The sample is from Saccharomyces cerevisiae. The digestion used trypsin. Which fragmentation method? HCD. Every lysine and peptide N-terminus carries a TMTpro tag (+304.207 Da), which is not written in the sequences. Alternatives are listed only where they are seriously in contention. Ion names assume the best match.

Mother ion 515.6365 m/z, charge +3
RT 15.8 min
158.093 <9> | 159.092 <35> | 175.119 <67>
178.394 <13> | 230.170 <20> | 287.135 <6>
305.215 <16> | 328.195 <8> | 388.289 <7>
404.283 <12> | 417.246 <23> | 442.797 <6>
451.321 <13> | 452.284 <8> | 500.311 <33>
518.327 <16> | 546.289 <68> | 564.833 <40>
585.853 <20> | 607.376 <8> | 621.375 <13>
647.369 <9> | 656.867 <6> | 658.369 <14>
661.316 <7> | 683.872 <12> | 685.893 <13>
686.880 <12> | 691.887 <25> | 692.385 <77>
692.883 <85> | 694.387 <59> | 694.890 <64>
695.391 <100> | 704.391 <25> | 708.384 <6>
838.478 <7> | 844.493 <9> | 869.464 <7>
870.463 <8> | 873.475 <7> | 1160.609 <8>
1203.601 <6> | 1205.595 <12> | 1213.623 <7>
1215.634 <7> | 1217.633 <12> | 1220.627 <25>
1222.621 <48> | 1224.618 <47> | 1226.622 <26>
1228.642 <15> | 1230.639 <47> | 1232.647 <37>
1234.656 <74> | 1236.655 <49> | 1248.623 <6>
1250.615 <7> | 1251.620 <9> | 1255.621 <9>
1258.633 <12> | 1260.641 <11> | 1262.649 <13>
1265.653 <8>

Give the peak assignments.
175.119 is y1 +R, 417.246 is y3 +LE, 546.289 is y4 +E, 661.316 is y5 +D, 452.284 is b1 +F, 442.797 is b2^2+ +K, 500.311 is b3^2+ +D, 564.833 is b4^2+ +E, 621.375 is b5^2+ +L, 685.893 is b6^2+ +E, 158.093 is y1-NH3, 287.135 is y2-NH3, 305.215 is cleaved tag

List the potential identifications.
1. FKDELER	secure

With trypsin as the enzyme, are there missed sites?
1, namely after K2.

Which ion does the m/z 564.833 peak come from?
m/z 564.833 is due to b4^2+, that is, the first 4 residues (FKDE), charge 2+.

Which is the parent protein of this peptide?
Eukaryotic translation initiation factor 2 subunit gamma (GCD11, P32481), residues 128 to 134.

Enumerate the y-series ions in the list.
y1, y3, y4 and y5.